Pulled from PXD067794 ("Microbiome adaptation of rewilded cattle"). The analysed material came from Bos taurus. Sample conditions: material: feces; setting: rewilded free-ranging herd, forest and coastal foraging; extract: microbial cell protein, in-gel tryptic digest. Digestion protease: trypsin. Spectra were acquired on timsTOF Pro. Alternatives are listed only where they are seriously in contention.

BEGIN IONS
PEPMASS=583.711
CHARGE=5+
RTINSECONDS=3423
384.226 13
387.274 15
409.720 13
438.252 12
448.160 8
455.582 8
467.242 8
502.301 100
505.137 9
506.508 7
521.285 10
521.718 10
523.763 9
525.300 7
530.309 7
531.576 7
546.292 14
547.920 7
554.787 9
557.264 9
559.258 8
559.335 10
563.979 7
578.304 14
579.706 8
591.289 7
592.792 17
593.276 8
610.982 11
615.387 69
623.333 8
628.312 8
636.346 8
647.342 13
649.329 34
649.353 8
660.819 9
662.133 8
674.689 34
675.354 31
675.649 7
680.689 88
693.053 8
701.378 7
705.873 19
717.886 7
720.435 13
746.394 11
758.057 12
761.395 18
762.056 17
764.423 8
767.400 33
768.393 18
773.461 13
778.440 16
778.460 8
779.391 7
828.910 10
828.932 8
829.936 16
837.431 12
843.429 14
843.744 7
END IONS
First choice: AVDRDVREGADLLM(+15.99)VKPGTPYLDIVR (prob. 0.90)
Molecular formula: C127H212N36O40S | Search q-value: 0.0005 | Protein's organism: Bos taurus | Neutral mass: 2913.519 Da | Stretches of unproven order: A1-D5, V6-D11, K16-T19, I24-R26
Marked peaks: {"387.274": "y3+", "502.301": "y4+", "615.387": "y5+", "778.440": "y6+", "438.252": "y7++", "557.264": "b5+", "592.792": "b11++", "649.329": "b12++", "705.873": "b13++", "779.391": "b14++", "828.932": "b15++", "680.689": "b19+++", "767.400": "b21+++", "843.429": "b23+++", "384.226": "int KPGT"}